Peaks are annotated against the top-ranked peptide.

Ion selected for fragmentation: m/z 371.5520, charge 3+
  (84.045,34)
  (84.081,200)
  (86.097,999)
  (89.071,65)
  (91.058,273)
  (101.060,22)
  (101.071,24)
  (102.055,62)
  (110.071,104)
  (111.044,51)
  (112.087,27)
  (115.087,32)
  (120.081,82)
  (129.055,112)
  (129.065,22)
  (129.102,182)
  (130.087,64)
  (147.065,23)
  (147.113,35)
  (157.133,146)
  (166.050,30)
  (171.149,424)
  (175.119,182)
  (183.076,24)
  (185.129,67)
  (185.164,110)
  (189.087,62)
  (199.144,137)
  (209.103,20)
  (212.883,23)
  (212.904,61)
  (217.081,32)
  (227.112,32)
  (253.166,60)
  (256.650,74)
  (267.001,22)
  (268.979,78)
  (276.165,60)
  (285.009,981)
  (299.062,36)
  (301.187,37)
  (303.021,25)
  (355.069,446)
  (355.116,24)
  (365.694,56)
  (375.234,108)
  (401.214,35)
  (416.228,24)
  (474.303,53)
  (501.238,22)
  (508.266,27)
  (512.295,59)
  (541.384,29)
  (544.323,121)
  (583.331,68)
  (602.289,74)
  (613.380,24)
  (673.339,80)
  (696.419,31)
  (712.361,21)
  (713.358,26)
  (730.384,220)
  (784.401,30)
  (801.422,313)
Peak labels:
y1 +K	147.11
y3 +GP	301.19
y5 +SR	544.32
y7 +GE	730.38
y7^2	365.69
y8 +A	801.42
y8^2	401.21
b2 +VV	199.14
y1-H2O	129.10
y1-NH3	130.09
y7-NH3	713.36
y8-NH3	784.40
a2	171.15
imm E-H2O	84.05
imm K-NH3	84.08
imm L/I	86.10
imm E	102.06
imm R-NH3	112.09
Rank 1: VVIAGESRGPK (confidence 99%)
Modifications: none
Calculated mass: 1111.6350 Da
Precursor error: -0.7 ppm
Share of listed intensity explained: 43%
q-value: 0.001
Protein: Methionine adenosyltransferase (SAMN04488557_3453, A0A1I7NTQ4)
Protein positions: 60-70

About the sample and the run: The sample was prepared from Hyphomicrobium sp. MC8b. Sample conditions: strain: MC8b; material: cells; medium: mineral minimal medium; time: exponential phase; genome: PRJEB40967. The proteins underwent trypsin digestion. The mass spectrometer used for acquisition was Q Exactive HF.